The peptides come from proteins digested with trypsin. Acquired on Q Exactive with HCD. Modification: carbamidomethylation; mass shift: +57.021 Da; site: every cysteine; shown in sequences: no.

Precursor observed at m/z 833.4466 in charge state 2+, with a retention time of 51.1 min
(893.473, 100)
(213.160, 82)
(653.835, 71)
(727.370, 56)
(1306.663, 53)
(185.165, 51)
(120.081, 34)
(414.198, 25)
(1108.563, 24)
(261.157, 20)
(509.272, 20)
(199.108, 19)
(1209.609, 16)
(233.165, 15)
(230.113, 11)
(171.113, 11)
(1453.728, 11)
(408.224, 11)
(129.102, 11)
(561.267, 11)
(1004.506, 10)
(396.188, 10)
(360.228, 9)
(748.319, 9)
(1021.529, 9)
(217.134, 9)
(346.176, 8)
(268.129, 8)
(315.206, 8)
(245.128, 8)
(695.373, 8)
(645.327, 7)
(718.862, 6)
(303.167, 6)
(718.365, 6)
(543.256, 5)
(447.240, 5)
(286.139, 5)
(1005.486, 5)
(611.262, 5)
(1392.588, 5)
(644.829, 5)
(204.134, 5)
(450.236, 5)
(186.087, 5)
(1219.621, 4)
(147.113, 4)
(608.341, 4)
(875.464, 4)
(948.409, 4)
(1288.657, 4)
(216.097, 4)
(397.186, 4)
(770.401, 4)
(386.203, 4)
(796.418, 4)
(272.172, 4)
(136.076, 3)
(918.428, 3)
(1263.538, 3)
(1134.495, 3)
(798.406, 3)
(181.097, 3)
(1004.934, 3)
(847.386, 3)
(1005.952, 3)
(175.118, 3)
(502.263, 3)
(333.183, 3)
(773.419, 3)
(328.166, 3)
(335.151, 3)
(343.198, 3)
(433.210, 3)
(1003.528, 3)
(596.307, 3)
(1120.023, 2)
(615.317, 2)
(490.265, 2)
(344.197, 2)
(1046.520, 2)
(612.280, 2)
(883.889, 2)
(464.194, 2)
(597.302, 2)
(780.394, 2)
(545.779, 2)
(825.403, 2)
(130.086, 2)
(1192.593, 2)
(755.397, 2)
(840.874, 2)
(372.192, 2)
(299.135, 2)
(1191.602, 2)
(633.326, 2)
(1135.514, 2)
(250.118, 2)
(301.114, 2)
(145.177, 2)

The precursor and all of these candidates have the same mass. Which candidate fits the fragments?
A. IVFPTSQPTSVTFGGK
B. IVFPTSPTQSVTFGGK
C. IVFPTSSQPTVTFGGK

A - IVFPTSQPTSVTFGGK. Matched b and y ions: 20 for A, 16 for B and 15 for C.

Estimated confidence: 99%
What each peak is: y9 (893.473), b2 (213.160), y13++ (653.835), y14++ (727.370), y13 (1306.663), a2 (185.165), imm. F (120.081), internal-PTSQ (414.198), y11 (1108.563), y3 (261.157), y5 (509.272), internal-PT (199.108), y12 (1209.609), internal-PT-CO (171.113), y14 (1453.728), y4 (408.224), y1-H2O (129.102), y10-NH3 (1004.506), b3 (360.228), y10 (1021.529), internal-FP-CO (217.134), internal-FPT (346.176), internal-PTS-H2O (268.129), internal-FP (245.128), y7 (695.373), y13-NH3++ (645.327), y14-NH3++ (718.862), y14-H2O++ (718.365), y9++ (447.240), internal-PTS (286.139), y13-H2O++ (644.829), y2 (204.134), y1 (147.113), y6 (608.341), y9-H2O (875.464), y13-H2O (1288.657), internal-SQ (216.097), y8 (796.418), internal-PT-H2O (181.097), y10-H2O++ (502.263), b7 (773.419), internal-FPT-H2O (328.166), internal-FPTS (433.210), y10-H2O (1003.528), y12-H2O++ (596.307), internal-VFP (344.197), y11-H2O++ (545.779), y1-NH3 (130.086), y12-NH3 (1192.593), y12-H2O (1191.602), internal-PTSVTF (633.326)
Probable second peptide in the scan: FITQIESSTVEESEAVHFECR/3 at m/z 833.39, with y1 (175.118), y2 (335.151), y3 (464.194), b4 (490.265), y4 (611.262), y5 (748.319), y6 (847.386), y7 (918.428), y9 (1134.495), y10 (1263.538), y11 (1392.588)